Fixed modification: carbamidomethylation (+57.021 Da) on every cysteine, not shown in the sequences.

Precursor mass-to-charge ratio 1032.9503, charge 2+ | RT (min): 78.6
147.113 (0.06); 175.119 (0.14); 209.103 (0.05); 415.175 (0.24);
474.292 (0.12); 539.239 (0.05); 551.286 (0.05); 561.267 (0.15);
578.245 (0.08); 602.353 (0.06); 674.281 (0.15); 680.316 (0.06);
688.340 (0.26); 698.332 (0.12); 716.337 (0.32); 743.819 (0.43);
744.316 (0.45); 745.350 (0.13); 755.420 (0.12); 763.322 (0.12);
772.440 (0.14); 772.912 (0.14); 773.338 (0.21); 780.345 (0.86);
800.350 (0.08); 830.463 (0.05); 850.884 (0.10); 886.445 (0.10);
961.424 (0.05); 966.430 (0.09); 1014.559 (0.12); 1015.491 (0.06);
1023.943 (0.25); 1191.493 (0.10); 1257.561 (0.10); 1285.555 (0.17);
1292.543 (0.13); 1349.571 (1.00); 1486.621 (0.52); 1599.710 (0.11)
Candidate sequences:
#1 GSGYTLHGTN[Ammonia-loss]GAWPGSGFCR	more likely than not, 70%
Matched peaks: 175.119 is y1, 539.239 is y4, 780.345 is y7, 966.430 is y8, 1191.493 is y11, 1292.543 is y12, 1349.571 is y13, 1486.621 is y14, 743.819 is y14++, 1599.710 is y15, 800.350 is y15++, 850.884 is y16++, 716.337 is b7, 1285.555 is b13, 763.322 is y7-NH3, 561.267 is b6-H2O, 698.332 is b7-H2O, 688.340 is a7, 1257.561 is a13, 1023.943 is prec-H2O++, 744.316 is y14++ 13C

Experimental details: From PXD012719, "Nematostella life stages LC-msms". The sample was obtained from Nematostella vectensis. The peptides come from proteins digested with trypsin. Fragmentation by HCD; spectra measured on Q Exactive.